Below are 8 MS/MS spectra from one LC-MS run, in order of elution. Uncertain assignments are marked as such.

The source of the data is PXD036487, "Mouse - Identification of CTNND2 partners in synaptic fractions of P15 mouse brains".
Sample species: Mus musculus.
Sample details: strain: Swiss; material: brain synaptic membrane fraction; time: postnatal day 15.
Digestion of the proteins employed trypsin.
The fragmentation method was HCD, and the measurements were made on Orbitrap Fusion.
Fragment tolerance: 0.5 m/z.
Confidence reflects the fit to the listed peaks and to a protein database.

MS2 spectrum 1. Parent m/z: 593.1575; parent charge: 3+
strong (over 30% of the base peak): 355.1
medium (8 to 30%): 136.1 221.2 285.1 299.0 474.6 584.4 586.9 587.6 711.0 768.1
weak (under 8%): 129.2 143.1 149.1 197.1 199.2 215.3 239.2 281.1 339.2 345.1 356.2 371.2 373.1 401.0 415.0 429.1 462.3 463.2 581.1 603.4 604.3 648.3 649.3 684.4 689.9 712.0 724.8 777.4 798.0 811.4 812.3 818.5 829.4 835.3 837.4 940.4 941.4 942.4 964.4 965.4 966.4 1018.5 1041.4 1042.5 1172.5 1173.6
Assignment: unassigned

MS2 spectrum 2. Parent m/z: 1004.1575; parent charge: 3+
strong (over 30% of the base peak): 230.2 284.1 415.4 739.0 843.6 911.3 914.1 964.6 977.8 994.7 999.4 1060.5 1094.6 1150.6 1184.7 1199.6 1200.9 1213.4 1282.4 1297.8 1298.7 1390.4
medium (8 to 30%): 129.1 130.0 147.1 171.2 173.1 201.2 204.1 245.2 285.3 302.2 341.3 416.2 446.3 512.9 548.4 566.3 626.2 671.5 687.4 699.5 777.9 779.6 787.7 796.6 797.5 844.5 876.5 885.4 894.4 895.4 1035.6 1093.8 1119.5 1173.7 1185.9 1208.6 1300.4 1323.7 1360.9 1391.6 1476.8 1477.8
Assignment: unidentified

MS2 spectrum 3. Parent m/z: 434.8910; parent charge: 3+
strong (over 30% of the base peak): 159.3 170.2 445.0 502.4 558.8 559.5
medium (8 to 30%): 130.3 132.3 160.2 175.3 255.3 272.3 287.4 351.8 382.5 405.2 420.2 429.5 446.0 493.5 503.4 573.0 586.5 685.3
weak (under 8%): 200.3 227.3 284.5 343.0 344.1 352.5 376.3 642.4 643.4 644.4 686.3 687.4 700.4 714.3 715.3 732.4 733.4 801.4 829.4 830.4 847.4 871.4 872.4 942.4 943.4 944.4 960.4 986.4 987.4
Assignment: MADQAAREAALR - 0.50
Annotated peaks: 175.3 (y1 or a2), 420.2 (y8-H2O²⁺), 429.5 (y8²⁺), 493.5 (y9²⁺), 559.5 (y5), 586.5 (y11²⁺)

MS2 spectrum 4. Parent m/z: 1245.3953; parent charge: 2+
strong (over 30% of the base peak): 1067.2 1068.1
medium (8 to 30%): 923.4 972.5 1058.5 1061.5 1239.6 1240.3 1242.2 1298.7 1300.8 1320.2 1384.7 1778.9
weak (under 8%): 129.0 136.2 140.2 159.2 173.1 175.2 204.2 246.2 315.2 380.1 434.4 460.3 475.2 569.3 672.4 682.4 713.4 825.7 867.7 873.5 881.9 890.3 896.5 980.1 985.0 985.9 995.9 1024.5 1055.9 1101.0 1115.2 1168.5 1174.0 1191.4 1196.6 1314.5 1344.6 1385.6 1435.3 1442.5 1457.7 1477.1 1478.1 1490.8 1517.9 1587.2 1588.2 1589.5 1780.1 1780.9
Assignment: unidentified

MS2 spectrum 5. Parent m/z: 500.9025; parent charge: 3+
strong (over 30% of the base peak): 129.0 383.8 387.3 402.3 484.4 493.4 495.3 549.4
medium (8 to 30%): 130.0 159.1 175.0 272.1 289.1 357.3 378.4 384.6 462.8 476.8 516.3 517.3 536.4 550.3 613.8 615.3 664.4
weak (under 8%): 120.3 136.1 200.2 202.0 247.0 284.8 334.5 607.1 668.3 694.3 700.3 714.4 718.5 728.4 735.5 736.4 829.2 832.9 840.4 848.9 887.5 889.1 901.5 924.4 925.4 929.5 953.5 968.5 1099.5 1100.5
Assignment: unknown

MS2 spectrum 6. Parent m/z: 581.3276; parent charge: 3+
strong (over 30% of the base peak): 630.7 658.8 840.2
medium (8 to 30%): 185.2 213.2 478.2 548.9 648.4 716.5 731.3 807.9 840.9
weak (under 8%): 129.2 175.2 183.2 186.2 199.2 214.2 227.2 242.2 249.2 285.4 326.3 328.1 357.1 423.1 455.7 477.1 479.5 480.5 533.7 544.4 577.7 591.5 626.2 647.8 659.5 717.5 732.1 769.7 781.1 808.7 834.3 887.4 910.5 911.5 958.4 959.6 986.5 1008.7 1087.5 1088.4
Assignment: unidentified

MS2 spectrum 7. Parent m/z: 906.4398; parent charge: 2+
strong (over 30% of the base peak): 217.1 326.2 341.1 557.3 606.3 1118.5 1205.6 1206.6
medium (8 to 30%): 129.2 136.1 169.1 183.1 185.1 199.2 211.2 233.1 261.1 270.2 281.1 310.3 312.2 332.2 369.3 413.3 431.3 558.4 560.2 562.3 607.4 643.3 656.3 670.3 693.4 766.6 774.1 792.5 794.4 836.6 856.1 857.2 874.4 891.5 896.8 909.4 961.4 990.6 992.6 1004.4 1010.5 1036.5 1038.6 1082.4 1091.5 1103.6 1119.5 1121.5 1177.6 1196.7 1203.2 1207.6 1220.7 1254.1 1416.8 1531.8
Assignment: FLALMREEGASPLDFD at M+1 - 0.80
Annotated peaks: 233.1 (a2), 261.1 (b2), 281.1 (y2), 332.2 (b3), 606.3 (y5), 607.4 (y5 iso1), 693.4 (y6), 896.8 (prec-H2O²⁺), 990.6 (b8), 1118.5 (b10), 1119.5 (b10 iso1), 1177.6 (a11), 1205.6 (b11), 1206.6 (b11 iso1)

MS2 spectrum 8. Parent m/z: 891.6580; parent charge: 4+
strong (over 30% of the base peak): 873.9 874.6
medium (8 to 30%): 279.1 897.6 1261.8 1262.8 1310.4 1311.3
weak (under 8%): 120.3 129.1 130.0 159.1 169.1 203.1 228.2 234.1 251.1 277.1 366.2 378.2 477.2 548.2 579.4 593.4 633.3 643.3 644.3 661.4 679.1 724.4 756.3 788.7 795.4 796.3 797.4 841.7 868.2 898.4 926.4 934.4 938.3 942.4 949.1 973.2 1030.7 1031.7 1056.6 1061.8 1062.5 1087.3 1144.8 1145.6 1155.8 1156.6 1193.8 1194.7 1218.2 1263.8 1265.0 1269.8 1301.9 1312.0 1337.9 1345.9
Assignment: unknown